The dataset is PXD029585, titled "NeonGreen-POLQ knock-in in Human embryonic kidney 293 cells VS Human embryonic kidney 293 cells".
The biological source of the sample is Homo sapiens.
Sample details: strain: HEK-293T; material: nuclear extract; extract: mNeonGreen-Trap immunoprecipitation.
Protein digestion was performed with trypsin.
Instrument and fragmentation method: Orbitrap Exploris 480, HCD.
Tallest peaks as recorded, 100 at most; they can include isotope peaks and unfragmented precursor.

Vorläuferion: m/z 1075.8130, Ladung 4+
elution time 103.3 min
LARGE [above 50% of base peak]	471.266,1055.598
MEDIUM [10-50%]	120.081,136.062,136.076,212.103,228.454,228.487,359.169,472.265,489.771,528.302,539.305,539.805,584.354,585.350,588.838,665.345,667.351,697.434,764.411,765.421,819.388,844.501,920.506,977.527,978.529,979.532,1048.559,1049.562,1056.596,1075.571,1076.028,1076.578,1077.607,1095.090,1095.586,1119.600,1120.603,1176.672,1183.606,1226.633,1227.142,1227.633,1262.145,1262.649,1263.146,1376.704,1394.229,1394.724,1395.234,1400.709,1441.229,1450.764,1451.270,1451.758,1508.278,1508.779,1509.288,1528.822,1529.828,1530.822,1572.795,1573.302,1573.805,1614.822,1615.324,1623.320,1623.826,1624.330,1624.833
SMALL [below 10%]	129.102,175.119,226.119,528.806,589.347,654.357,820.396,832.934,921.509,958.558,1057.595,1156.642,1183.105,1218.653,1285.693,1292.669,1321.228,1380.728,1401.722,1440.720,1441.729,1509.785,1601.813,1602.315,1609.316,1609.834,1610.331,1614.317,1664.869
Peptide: VDRAPQPTLVVMLEDIASPRPPAEGFIDETPNFIIPAQR
Reliability: 0.99
Modifications: none
Formula: C193H307N51O58S
Calculated monoisotopic mass: 4299.2362 Da
Cleavages seen: 23 of 38
Source protein: Proline-rich protein 14 (PRR14, Q9BWN1)
Peak assignments:
m/z 120.081: immonium F
m/z 175.119: y1
m/z 212.103: internal PN
m/z 226.119: internal PQ
m/z 359.169: internal PNF
m/z 471.266: y4
m/z 472.265: y4 isotope
m/z 489.771: b9²⁺
m/z 528.302: y9²⁺
m/z 528.806: y9²⁺ isotope
m/z 539.305: b10²⁺
m/z 539.805: b10²⁺ isotope
m/z 584.354: y5
m/z 588.838: b11²⁺
m/z 654.357: b12²⁺
m/z 667.351: b6
m/z 697.434: y6
m/z 764.411: b7
m/z 765.421: b7 isotope
m/z 832.934: b15²⁺
m/z 844.501: y7
m/z 958.558: y8
m/z 1055.598: y9
m/z 1056.596: y9 isotope
m/z 1057.595: y9 2nd isotope
m/z 1077.607: b10
m/z 1095.090: b20²⁺
m/z 1095.586: b20²⁺ isotope
m/z 1156.642: y10
m/z 1176.672: b11
m/z 1183.105: y21²⁺
m/z 1183.606: y21²⁺ isotope
m/z 1218.653: b23-H2O²⁺
m/z 1226.633: y22²⁺
m/z 1227.142: y22²⁺ isotope
m/z 1227.633: y22²⁺ 2nd isotope
m/z 1262.145: y23²⁺
m/z 1262.649: y23²⁺ isotope
m/z 1263.146: y23²⁺ 2nd isotope
m/z 1285.693: y11
m/z 1394.229: b26²⁺
m/z 1394.724: b26²⁺ isotope
m/z 1395.234: b26²⁺ 2nd isotope
m/z 1400.709: y12
m/z 1401.722: y12 isotope
m/z 1440.720: y26²⁺
m/z 1441.229: y26²⁺ isotope
m/z 1441.729: y26²⁺ 2nd isotope
m/z 1450.764: b27²⁺
m/z 1451.270: b27²⁺ isotope
m/z 1508.278: b28²⁺
m/z 1508.779: b28²⁺ isotope
m/z 1509.288: b28²⁺ 2nd isotope
m/z 1509.785: b28²⁺ 3rd isotope
m/z 1572.795: b29²⁺
m/z 1573.302: b29²⁺ isotope
m/z 1573.805: b29²⁺ 2nd isotope
m/z 1614.317: b30-H2O²⁺
m/z 1614.822: b30-H2O²⁺ isotope
m/z 1615.324: b30-H2O²⁺ 2nd isotope
m/z 1623.320: b30²⁺
m/z 1623.826: b30²⁺ isotope
m/z 1624.330: b30²⁺ 2nd isotope
m/z 1624.833: b30²⁺ 3rd isotope
m/z 1664.869: b15